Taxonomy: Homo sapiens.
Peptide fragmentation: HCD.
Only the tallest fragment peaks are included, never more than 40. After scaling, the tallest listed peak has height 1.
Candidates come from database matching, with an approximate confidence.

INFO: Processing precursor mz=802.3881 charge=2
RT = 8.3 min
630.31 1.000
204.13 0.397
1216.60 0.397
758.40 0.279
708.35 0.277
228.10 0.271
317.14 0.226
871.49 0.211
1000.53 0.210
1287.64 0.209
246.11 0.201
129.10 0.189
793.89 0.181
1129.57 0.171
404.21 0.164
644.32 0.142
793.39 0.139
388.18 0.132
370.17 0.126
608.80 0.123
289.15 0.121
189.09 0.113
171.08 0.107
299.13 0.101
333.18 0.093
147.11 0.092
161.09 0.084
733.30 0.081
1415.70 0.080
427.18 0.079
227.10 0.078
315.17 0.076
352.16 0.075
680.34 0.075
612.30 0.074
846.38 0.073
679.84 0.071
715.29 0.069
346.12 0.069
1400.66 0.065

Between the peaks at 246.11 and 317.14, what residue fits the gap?
Subtraction gives 71.03, which matches the residue mass of alanine (A) (71.04).

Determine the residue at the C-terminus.
Lysine, i.e. K.

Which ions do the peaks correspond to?
147.11 y1 +K, 204.13 y2 +G, 333.18 y3 +E, 404.21 y4 +A, 630.31 y6 +PE, 758.40 y7 +K, 871.49 y8 +L, 1000.53 y9 +E, 1129.57 y10 +E, 1216.60 y11 +S, 608.80 y11^2, 1287.64 y12 +A, 644.32 y12^2, 679.84 y13^2 +A, 1415.70 y14 +G, 708.35 y14^2, 189.09 b2 +ST, 246.11 b3 +G, 317.14 b4 +A, 388.18 b5 +A, 733.30 b8 +SEE, 846.38 b9 +L, 1400.66 b14, 129.10 y1-H2O, 315.17 y3-H2O, 612.30 y6-H2O, 171.08 b2-H2O, 228.10 b3-H2O, 299.13 b4-H2O, 370.17 b5-H2O, 715.29 b8-H2O, 161.09 a2, 289.15 a4, 793.39 precursor-H2O^2, 227.10 PE internal, 346.12 SEE internal, 427.18 PEAE internal, 680.34 y13^2 M+1, 793.89 precursor-H2O^2 M+1

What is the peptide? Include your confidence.
* STGAASEELKPEAEGK, 90%

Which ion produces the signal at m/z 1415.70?
m/z 1415.70 is identified as y14, representing the last 14 residues (GAASEELKPEAEGK), charge 1+.

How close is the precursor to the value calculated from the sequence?
Since the calculated m/z is 802.3941, the error works out to -7.5 ppm.